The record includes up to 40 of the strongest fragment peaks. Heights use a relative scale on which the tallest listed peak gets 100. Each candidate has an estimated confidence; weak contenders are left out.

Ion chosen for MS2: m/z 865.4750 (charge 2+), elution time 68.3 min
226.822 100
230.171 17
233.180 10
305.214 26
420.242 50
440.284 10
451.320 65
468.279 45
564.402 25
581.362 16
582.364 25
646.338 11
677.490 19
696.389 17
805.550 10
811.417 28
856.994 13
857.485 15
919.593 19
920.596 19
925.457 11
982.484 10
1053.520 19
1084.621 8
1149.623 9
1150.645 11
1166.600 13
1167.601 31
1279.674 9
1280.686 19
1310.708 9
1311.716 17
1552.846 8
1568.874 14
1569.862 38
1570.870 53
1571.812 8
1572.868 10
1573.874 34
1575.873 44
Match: [TMTpro]-DPEFQNIMK[TMTpro] - very strong, 98%
Elemental formula: C65[13C]14H126N14[15N]4O22S; Calculated mass: 1728.9366 Da; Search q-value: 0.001; Neutral mass: 1728.935 Da
Fragment ions:
226.822 100 ?
230.171 17 ?
233.180 10 ?
305.214 26 whole tag
420.242 50 b1
440.284 10 ?
451.320 65 y1
468.279 45 ?
564.402 25 ?
581.362 16 ?
582.364 25 y2
646.338 11 b3
677.490 19 ?
696.389 17 ?
805.550 10 ?
811.417 28 ?
856.994 13 ?
857.485 15 ?
919.593 19 ?
920.596 19 ?
925.457 11 ?
982.484 10 ?
1053.520 19 ?
1084.621 8 y6
1149.623 9 ?
1150.645 11 ?
1166.600 13 ?
1167.601 31 ?
1279.674 9 ?
1280.686 19 ?
1310.708 9 y8
1311.716 17 ?
1552.846 8 ?
1568.874 14 ?
1569.862 38 ?
1570.870 53 ?
1571.812 8 ?
1572.868 10 ?
1573.874 34 ?
1575.873 44 ?
Another precursor seems to contribute: [TMTpro]-YIDDNGALLK[TMTpro], charge 2, m/z 865.50; its peaks: y2 = 564.402, b2 = 581.362, y3 = 677.490, b3 = 696.389, y5 = 805.550, b4 = 811.417, y6 = 919.593, b5 = 925.457, b6 = 982.484, b7 = 1053.520, b8 = 1166.600

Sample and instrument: Cleavage enzyme: trypsin. Acquisition was done on Orbitrap Fusion Lumos.